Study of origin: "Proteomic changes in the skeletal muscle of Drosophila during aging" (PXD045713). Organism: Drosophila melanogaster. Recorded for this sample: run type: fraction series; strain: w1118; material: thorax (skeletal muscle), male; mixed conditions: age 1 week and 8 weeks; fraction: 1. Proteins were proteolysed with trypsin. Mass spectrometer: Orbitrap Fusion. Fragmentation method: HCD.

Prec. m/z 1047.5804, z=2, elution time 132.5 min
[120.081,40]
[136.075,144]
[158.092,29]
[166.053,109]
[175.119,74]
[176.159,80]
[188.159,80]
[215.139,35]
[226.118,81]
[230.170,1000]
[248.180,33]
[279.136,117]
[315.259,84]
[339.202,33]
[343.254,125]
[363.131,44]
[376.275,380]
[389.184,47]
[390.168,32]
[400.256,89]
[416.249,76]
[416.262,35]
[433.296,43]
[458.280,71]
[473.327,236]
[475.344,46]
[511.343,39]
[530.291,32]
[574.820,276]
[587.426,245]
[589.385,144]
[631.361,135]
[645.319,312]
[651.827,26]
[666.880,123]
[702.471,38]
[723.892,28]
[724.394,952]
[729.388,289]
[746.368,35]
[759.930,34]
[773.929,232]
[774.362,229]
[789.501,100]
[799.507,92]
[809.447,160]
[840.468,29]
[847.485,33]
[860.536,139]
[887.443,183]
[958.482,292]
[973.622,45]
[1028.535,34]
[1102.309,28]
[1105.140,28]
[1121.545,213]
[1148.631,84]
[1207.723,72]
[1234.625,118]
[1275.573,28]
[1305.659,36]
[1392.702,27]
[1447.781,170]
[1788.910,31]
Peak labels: 376.275 y1 +K(tmt), 475.344 y2 +V, 589.385 y3 +N, 702.471 y4 +L, 789.501 y5 +S, 860.536 y6 +A, 973.622 y7 +L, 1207.723 y9 +AY, 416.249 b1 +(tmt)-W, 530.291 b2 +N, 645.319 b3 +D, 774.362 b4 +E, 887.443 b5 +L, 958.482 b6 +A, 1121.545 b7 +Y, 1234.625 b8 +L, 1305.659 b9 +A, 1392.702 b10 +S, 773.929 y12-H2O(2+), 746.368 a4, 136.075 Y immonium, 230.170 tag ion
Peptide call: (tmt)-WNDELAYLASLNVK(tmt)
Estimated probability: 0.99
Modifications: a TMT 6/10/11-plex tag on the N-terminus and a TMT 6/10/11-plex tag on K14
Formula: C91[13C]8H154N20[15N]2O27
Mass error: -4.8 ppm
Share of listed intensity explained: 47%
Bonds covered: 13 of 13
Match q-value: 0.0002
Species: Drosophila melanogaster
Order not shown by the fragments: none